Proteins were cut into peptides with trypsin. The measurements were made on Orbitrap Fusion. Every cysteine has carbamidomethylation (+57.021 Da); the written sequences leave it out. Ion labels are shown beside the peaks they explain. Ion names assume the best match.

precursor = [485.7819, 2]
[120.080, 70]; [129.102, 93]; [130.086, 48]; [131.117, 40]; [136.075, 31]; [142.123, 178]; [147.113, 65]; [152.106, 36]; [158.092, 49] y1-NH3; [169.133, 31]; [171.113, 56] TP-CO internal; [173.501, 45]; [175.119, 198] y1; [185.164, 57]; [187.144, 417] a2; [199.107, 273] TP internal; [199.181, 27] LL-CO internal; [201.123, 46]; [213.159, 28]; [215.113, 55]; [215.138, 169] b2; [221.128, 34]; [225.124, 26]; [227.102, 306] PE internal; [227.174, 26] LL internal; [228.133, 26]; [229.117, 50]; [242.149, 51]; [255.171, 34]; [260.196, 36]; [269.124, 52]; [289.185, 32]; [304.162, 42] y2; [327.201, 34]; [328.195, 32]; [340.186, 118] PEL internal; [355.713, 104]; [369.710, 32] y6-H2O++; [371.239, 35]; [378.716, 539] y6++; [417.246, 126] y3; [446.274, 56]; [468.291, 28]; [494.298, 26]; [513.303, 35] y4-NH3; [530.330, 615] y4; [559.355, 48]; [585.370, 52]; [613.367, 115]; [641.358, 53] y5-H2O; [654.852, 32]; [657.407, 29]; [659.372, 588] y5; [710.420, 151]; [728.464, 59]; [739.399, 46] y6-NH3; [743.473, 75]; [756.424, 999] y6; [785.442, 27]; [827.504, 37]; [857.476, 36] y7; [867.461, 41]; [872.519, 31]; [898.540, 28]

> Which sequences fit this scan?
#1 ITPELLT[Formyl]R [very likely]

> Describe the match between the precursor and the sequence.
m/z calculated: 485.7820. Resulting error: -0.3 ppm.

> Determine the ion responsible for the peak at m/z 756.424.
Identity of m/z 756.424: y6 - the last 6 residues (PELLTR), charge 1+.